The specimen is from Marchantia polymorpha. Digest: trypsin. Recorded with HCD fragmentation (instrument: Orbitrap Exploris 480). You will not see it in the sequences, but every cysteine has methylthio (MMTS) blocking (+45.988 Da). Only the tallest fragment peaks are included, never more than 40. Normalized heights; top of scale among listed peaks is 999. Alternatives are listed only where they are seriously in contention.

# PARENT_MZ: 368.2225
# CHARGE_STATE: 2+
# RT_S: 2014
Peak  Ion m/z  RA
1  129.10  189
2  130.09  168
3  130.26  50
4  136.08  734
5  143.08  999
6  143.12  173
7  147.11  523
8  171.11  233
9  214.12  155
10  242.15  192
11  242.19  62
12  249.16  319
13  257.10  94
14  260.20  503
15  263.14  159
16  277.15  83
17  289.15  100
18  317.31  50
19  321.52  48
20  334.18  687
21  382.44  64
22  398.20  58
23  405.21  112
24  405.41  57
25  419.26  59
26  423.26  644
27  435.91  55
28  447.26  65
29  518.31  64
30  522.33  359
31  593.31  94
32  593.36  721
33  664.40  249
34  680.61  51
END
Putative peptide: AAAVYIK - 99%
Modified residues: none
Formula: C35H58N8O9
Mass error: -3.0 ppm
Intensity explained: 90%
Cleavages seen: 6 of 6
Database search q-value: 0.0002
Precursor neutral mass: 734.430 Da
Residues the ladder does not order: none
Peak assignments:
129.10,y1-H2O
130.09,y1-NH3
136.08,imm(Y)
143.08,b2
143.12,internal-AV-CO
147.11,y1
171.11,internal-AV
214.12,b3
242.15,internal-AAV
242.19,y2-H2O
249.16,internal-YI-CO
260.20,y2
263.14,internal-VY
277.15,internal-YI
334.18,internal-AVY
405.21,internal-AAVY
423.26,y3
447.26,internal-AVYI
522.33,y4
593.36,y5
664.40,y6